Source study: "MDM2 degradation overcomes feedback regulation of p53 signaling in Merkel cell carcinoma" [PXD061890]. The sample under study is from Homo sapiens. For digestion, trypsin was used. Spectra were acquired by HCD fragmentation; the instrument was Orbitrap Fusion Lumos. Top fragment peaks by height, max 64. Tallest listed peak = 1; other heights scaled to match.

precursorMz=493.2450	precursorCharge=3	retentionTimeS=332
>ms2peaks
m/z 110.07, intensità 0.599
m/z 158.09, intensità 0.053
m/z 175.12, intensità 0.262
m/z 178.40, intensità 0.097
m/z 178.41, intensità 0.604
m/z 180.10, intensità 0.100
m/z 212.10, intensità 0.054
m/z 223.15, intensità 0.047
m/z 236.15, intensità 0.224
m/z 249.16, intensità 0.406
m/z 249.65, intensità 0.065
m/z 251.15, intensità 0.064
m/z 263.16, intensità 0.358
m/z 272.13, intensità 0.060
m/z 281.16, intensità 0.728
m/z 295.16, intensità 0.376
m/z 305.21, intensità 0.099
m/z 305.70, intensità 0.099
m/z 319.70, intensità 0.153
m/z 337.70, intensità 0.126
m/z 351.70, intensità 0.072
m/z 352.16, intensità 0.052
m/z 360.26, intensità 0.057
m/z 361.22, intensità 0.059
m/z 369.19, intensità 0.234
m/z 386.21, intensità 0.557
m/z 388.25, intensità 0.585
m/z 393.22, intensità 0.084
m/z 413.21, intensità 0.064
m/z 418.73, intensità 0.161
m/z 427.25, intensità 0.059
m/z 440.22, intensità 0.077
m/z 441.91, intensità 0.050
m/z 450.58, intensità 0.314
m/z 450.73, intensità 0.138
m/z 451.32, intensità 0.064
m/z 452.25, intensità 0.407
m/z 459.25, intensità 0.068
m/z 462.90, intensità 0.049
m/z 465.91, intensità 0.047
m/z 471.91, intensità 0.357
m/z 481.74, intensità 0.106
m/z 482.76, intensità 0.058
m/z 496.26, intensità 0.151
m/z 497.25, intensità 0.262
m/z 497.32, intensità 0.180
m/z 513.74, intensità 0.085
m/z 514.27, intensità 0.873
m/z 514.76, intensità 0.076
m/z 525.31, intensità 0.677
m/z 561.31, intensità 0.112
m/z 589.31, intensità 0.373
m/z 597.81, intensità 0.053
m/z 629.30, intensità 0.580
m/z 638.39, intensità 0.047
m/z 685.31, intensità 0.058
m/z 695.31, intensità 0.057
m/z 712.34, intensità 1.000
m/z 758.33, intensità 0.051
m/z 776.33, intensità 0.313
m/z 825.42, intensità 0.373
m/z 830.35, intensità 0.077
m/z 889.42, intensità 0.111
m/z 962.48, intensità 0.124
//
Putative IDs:
1. [+304.2071]-M[+15.9949]HLM[+15.9949]DQPNR - 99%
Molecular formula: C54[13C]7H101N17[15N]2O19S2; Calculated mass: 1476.7138 Da; Precursor error: -0.4 ppm; Matched intensity: 60%; Bonds covered: 7 of 8
Peaks accounted for: {"immonium H": 110.07, "y1-NH3+": 158.09, "y1+": 175.12, "y2-NH3+": 272.13, "b2++": 295.16, "whole tag": 305.21, "b3++": 351.70, "y3-NH3+": 369.19, "y3+": 386.21, "b1+": 452.25, "precursor-CH4SO+++": 471.91, "y8-CH4SO++": 481.74, "y4-H2O+": 496.26, "y4-NH3+": 497.25, "y8++": 513.74, "y4+": 514.27, "b2-CH4SO+": 525.31, "a2+": 561.31, "b2+": 589.31, "y5+": 629.30, "b3-CH4SO+": 638.39, "y6-CH4SO+": 712.34, "y6-H2O+": 758.33, "y6+": 776.33, "y7-CH4SO+": 825.42, "y7+": 889.42, "y8-CH4SO+": 962.48}